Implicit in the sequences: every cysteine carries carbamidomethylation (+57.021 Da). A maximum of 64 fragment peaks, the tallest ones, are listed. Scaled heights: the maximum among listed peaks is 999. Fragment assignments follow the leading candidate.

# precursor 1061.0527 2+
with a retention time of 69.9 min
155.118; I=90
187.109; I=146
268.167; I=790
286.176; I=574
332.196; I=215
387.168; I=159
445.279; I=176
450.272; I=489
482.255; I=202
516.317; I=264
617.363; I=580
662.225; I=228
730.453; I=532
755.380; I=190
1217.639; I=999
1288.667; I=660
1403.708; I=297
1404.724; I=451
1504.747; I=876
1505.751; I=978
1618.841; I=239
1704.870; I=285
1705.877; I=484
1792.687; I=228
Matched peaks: 332.196 y(3)+ +NAK; 445.279 y(4)+ +L; 516.317 y(5)+ +A; 617.363 y(6)+ +T; 730.453 y(7)+ +L; 1217.639 y(12)+; 1288.667 y(13)+ +A; 1403.708 y(14)+ +D; 1704.870 y(17)+ +SIT; 187.109 b(2)+ +VS; 286.176 b(3)+ +V; 1504.747 b(15)+; 268.167 b(3)-H2O+; 1505.751 b(15)+ isotope; 1705.877 y(17)+ isotope
ID: VSVMSITDAGDSDILTALNAK
Certainty: 0.99
Formula: C89H153N23O34S; Error: +11.2 ppm; Matched intensity: 78%; Bonds covered: 11 of 20; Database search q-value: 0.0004; Protein: Large ribosomal subunit protein eL30 (rpl30, Q55BS9); Neutral mass: 2120.091 Da

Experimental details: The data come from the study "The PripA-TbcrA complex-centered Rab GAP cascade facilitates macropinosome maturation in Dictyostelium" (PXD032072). Sample species: Dictyostelium discoideum. Cleavage enzyme: trypsin. Data were collected with HCD fragmentation on Q Exactive.